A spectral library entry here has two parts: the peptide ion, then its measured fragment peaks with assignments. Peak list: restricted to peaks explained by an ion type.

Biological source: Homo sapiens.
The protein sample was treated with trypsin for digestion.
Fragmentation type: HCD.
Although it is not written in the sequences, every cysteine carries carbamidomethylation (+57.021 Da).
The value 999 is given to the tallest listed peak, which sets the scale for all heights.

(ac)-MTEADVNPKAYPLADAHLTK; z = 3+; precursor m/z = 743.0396
102.055	142	immonium E
104.053	331	immonium M
110.072	137	immonium H
129.102	129	y1-H2O
136.076	850	immonium Y
146.063	570	a1
174.058	426	b1
187.071	143	internal AD
203.103	402	internal TE-CO
213.087	146	internal TE-H2O
226.155	178	internal PK
231.098	557	internal TE
257.095	279	b2-H2O
275.106	336	b2
386.138	363	b3-H2O
404.149	158	b3
417.161	161	internal TEAD
475.186	120	b4
483.274	428	y9²⁺
541.253	111	b10-H2O²⁺
569.341	138	y5
684.367	113	y6
685.361	152	y19³⁺
712.898	289	y13²⁺
737.037	143	parent-H2O³⁺
737.371	254	parent-NH3³⁺
755.406	273	y7
769.918	132	y14²⁺
819.452	291	y15²⁺
876.966	386	y16²⁺
912.486	999	y17²⁺
965.541	655	y9
977.008	436	y18²⁺
1027.532	514	y19²⁺
1099.512	182	b10
1128.606	205	y10
Probability correct: 0.99